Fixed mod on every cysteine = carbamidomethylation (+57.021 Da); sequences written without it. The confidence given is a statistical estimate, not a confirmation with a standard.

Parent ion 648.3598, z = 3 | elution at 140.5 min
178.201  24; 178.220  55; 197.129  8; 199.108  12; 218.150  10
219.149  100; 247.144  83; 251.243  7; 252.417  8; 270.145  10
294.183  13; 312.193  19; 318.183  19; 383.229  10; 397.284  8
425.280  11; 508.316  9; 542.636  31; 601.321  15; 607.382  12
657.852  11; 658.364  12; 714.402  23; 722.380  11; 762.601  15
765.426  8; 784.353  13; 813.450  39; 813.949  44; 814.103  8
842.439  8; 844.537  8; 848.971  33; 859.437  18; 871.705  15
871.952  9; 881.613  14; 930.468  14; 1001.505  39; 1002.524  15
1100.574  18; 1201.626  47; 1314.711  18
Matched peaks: 218.150 is y2 +AK, 722.380 is y6, 859.437 is y7 +H, 930.468 is y8 +A, 1001.505 is y9 +A, 1100.574 is y10 +V, 1201.626 is y11 +T, 601.321 is y11^2+, 1314.711 is y12 +L, 657.852 is y12^2+, 714.402 is y13^2+ +L, 813.450 is y15^2+ +PT, 542.636 is y15^3+, 848.971 is y16^2+ +A, 247.144 is b2 +VF, 318.183 is b3 +A, 219.149 is a2, 199.108 is int(PT), 270.145 is int(APT), 294.183 is int(PTL-H2O), 312.193 is int(PTL), 383.229 is int(APTL), 425.280 is int(PTLL), 813.949 is y15^2+ isotope
Proposed peptides:
#1 VFAPTLLTVAAHFEEVAK, probability 99%
Elemental formula: C92H143N21O25
Calculated mass: 1942.0564 Da
Mass error: +0.6 ppm
Share of listed intensity explained: 72%
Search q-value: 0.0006
Cleavage: one end was not made by the enzyme
Order not fixed by the main ion series: V1-F2, P4-T5, F13-V16, A17-K18

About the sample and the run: The sample was prepared from Macaca mulatta. Aged female rhesus monkeys received a cortical injury to the hand area of primary motor cortex and were given intravenous vehicle (PBS) or mesenchymal stromal cell-derived extracellular vesicles; brain tissue, CSF and plasma proteomes were profiled over time. These runs are depleted plasma collected 14 days after injury, before the second infusion, from six monkeys. Experimental condition: material: depleted plasma; health: cortical injury of primary motor cortex; time: 14 days after injury (before second infusion). Protease used: trypsin. Setup: Orbitrap Fusion Lumos, HCD.